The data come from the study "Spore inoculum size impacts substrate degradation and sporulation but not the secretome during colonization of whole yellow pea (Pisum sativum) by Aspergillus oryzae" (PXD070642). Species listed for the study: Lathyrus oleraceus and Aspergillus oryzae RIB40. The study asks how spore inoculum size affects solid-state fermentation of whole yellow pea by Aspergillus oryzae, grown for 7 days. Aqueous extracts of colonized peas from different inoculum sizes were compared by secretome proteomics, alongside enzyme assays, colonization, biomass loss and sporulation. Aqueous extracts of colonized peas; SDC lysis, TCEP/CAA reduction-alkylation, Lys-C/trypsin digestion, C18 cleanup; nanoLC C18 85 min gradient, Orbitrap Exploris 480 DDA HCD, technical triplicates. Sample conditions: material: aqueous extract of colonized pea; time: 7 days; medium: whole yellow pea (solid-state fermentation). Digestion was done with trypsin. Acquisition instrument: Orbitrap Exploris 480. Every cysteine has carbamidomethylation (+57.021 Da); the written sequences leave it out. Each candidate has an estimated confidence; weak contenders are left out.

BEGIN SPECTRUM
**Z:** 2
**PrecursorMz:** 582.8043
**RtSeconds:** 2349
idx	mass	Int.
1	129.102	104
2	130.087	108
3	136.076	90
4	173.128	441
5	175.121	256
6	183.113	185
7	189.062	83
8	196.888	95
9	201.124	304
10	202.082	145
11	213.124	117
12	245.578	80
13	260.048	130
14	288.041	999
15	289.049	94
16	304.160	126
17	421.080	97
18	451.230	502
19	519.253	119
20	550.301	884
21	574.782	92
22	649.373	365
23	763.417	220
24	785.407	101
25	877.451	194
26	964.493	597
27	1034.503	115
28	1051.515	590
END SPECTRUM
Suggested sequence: LSSNNVVFER - near certain
Monoisotopic mass: 1163.5935 Da; Precursor mass error: +0.5 ppm; Neutral mass: 1163.594 Da; Residues the ladder does not order: none
Peaks accounted for: [(173.128, "a2"), (175.121, "y1"), (183.113, "b2-H2O"), (201.124, "b2"), (202.082, "int. SN"), (304.160, "y2"), (451.230, "y3"), (550.301, "y4"), (649.373, "y5"), (763.417, "y6"), (877.451, "y7"), (964.493, "y8"), (1034.503, "y9-NH3"), (1051.515, "y9")]